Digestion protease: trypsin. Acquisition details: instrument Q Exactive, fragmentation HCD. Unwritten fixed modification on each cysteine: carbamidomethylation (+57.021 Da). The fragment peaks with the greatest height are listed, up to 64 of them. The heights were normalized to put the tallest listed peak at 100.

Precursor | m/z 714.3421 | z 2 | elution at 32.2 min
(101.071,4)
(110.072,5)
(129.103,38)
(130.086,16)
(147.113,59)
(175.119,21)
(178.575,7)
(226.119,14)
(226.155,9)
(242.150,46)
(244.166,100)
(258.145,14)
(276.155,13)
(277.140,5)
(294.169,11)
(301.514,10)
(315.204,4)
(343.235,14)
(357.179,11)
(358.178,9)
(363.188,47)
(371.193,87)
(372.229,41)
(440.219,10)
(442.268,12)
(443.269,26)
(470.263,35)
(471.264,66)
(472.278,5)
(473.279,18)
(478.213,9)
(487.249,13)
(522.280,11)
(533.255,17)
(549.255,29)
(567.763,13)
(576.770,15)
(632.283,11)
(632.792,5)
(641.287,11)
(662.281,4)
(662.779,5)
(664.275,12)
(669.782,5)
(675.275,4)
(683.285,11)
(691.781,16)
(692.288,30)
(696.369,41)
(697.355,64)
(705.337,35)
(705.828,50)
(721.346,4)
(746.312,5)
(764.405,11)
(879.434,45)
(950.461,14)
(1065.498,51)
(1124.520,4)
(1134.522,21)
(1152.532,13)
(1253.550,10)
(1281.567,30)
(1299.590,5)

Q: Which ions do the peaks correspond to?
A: y1 +K (147.113); y2 +E (276.155); y3 +S (363.188); y4 +D (478.213); y5 +A (549.255); y6 +D (664.275); y10 (1134.522); y10^2 (567.763); b2 +HR (294.169); b4 +VE (522.280); b6 +LE (764.405); b7 +D (879.434); b7^2 (440.219); b8 +A (950.461); b9 +D (1065.498); b9^2 (533.255); b10 +S (1152.532); b10^2 (576.770); b11 +E (1281.567); b11^2 (641.287); y1-18 (129.103); y1-17 (130.086); y2-18 (258.145); b2-17 (277.140); b11-18^2 (632.283); p-18^2 (705.337); p-17^2 (705.828); H immonium (110.072)

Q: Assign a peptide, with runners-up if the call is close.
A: HRVELEDADSEK [99%]

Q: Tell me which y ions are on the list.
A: y1, y2, y3, y4, y5, y6 and y10.